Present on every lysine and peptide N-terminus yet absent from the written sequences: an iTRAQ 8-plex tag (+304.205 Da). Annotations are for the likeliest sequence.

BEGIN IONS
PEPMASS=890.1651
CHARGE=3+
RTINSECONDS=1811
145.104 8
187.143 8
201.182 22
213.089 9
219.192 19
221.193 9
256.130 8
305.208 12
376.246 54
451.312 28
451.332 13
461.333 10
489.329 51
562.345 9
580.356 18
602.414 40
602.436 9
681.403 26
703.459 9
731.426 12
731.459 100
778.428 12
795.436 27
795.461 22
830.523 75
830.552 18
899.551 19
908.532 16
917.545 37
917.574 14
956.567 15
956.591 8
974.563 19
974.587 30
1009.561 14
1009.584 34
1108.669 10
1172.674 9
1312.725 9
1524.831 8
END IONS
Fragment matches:
| m/z | ion |
|---|---|
| 451.312 | y1 |
| 580.356 | y2 |
| 681.403 | y3 |
| 795.461 | y4 |
| 908.532 | y5 |
| 1009.584 | y6 |
| 1108.669 | y7 |
| 376.246 | b1 |
| 489.329 | b2 |
| 602.414 | b3 |
| 731.459 | b4 |
| 830.523 | b5 |
| 917.574 | b6 |
| 974.587 | b7 |
| 1172.674 | b9 |
| 562.345 | y2-H2O |
| 778.428 | y4-NH3 |
| 899.551 | b6-H2O |
| 956.567 | b7-H2O |
| 1312.725 | b11-H2O |
| 461.333 | a2 |
| 703.459 | a4 |
| 256.130 | int. GPT |
Best candidate: ALLEVSGPTGTETVTLNTEK
Conf.: confident
Monoisotopic mass: 2667.4792 Da; Precursor mass error: -2.1 ppm; Matched intensity: 71%; Protein match: S-layer protein (TEU_07190, A0A097QUH3); Species: Thermococcus eurythermalis

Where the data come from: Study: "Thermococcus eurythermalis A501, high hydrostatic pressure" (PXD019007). Source organism: Thermococcus eurythermalis. Experimental condition: strain: A501; material: cells; medium: Thermococcales rich medium; genome: CP008887-CP008888. The enzyme used for digestion was trypsin. Which instrument? TripleTOF 5600.